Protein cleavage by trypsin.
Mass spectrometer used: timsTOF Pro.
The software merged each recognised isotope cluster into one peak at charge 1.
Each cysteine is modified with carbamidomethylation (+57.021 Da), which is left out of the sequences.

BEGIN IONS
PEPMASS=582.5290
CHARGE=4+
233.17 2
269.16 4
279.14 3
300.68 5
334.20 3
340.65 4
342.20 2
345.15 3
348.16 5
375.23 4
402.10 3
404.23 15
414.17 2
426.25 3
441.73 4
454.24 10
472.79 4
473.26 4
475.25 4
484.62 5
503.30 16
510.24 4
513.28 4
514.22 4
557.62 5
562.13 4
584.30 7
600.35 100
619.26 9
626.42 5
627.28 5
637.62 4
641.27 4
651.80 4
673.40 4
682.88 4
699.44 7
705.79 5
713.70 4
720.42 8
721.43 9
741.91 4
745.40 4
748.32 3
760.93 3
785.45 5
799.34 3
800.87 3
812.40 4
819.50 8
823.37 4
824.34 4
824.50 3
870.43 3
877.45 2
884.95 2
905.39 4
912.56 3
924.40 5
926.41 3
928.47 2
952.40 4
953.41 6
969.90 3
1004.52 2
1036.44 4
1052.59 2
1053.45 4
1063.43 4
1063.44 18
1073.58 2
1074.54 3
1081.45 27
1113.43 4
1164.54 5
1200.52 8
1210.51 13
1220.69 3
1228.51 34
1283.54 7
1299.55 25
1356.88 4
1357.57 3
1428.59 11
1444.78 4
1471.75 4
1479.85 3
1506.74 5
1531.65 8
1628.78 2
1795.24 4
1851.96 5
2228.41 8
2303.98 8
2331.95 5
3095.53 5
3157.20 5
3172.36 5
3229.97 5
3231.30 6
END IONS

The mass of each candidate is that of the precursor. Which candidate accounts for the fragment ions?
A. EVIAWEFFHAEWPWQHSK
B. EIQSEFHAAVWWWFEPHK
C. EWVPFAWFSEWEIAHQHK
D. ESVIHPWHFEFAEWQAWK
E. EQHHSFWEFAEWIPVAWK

Option: E; peptide: EQHHSFWEFAEWIPVAWK. Matched b and y fragment ions: 1 for A, 0 for B, 0 for C, 1 for D and 10 for E.

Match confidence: confident
Fragment matches: y3 = 404.23, y4 = 503.30, y5 = 600.35, y5++ = 300.68, b5 = 619.26, b7 = 952.40, b8 = 1081.45, b9 = 1228.51, b10 = 1299.55, b11 = 1428.59, b4-H2O = 514.22, b6-H2O = 748.32, b8-H2O = 1063.44, b9-H2O = 1210.51, b10-H2O++ = 641.27, b11-H2O++ = 705.79, a8 = 1053.45, a9 = 1200.52, int. EFA = 348.16, int. PVAW = 454.24